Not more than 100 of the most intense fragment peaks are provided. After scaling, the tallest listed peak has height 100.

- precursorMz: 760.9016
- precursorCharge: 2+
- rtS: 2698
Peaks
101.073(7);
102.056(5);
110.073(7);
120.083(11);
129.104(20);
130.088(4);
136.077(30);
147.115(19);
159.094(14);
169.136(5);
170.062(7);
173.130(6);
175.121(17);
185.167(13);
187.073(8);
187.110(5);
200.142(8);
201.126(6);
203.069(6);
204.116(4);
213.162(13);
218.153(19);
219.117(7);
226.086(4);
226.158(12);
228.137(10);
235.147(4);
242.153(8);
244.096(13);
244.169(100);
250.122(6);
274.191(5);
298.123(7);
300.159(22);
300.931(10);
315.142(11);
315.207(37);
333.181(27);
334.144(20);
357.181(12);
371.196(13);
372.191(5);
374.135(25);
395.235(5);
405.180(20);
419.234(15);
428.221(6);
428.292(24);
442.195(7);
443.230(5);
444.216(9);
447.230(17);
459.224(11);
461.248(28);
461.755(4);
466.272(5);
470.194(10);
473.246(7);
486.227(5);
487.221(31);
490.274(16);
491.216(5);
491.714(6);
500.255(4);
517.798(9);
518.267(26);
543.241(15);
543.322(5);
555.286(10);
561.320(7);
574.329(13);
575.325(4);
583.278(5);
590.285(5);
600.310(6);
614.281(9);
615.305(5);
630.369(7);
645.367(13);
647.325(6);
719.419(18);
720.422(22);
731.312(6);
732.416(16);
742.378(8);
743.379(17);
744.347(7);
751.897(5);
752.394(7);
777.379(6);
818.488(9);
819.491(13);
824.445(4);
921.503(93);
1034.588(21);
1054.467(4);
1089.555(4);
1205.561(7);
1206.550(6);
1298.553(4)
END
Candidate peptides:
1. DSGNILPGHGGILDR - 0.99
Mods: none | Elemental formula: C64H105N21O22 | Explained intensity: 22% | Backbone bonds with an ion: 7 of 14 | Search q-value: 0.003 | Precursor neutral mass: 1519.789 Da | Stretches of unproven order: D1-S2, G3-N4, G8-H9, G10-D14
Annotated peaks: [(110.07, "imm H"), (175.12, "y1"), (203.07, "b2"), (228.14, "int. GGI"), (372.19, "int. SGNI"), (374.14, "b4"), (459.22, "a5"), (470.19, "b5-17"), (487.22, "b5"), (517.80, "y10^2+"), (583.28, "b6-17"), (600.31, "b6"), (630.37, "y6"), (751.90, "precursor-18^2+"), (752.39, "precursor-17^2+"), (824.45, "y8"), (921.50, "y9"), (1034.59, "y10")]
Probably co-isolated: M[Oxidation]IDHPQQDAENYVGPVATFK, 3+, precursor 759.37. Ions: y1 147.12, y3 395.24, y4 466.27, y7 719.42, y8 818.49

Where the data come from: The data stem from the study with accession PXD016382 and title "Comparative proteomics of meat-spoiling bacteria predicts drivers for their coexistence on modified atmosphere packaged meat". The peptides come from proteins digested with trypsin. Instrument = Q Exactive HF-X; fragmentation = HCD.